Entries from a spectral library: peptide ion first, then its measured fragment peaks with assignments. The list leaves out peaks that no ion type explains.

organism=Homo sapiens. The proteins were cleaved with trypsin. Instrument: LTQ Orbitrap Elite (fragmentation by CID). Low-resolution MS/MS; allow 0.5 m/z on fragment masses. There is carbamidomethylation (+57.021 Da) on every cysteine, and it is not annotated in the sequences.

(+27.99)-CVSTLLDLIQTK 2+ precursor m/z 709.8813
248.1 14 y2
489.2 13 y4
589.4 33 b5
590.3 11 b5 isotope
615.9 13 y11^2+
701.0 100 parent-H2O^2+
800.4 14 b7-NH3
830.5 32 y7
831.6 13 y7 isotope
930.5 19 b8
1043.6 36 b9
1044.7 38 y9
Estimated confidence: 0.85